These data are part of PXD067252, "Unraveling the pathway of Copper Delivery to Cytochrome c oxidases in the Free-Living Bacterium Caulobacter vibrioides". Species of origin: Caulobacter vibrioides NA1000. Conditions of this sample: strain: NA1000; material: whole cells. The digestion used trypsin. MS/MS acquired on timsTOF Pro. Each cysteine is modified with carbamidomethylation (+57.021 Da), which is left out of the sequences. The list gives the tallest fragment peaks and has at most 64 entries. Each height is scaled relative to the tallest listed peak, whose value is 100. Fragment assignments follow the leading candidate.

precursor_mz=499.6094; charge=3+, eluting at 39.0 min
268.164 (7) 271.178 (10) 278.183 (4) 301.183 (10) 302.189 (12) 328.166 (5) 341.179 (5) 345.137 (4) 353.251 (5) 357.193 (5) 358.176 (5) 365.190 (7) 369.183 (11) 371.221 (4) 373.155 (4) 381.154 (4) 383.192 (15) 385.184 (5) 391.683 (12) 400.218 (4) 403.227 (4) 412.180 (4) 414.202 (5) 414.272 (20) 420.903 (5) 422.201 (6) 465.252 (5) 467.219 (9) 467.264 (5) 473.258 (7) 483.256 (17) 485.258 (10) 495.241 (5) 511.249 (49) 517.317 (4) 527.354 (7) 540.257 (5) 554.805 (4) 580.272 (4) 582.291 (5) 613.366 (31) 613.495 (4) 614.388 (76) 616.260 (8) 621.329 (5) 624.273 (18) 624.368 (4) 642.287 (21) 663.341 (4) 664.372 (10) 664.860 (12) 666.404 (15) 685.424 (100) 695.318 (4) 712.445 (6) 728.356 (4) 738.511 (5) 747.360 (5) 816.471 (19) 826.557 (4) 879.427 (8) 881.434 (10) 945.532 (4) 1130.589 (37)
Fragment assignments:
* 685.42 = y7
* 614.39 = y6
* 511.25 = internal-PVGEGA
* 1130.59 = y12
* 414.27 = y4
* 816.47 = y8
* 383.19 = internal-PVGE
* 527.35 = y5
* 268.16 = b3
* 400.22 = y8-NH3++
* 663.34 = b8-H2O
Hits:
1. AVPVGEGAMASLIGPK (prob. 99%)
PTMs: none
Formula: C66H113N17O20S
Calculated mass: 1495.8069 Da
Error: -0.3 ppm
Share of listed intensity explained: 46%
Protein: Malonyl CoA-acyl carrier protein transacylase (CCNA_01746, A0A0H3C853)
Protein's organism: Caulobacter vibrioides
Precursor neutral mass: 1495.806 Da
Order taken from the database: A1-P3, G5-A8, I13-K16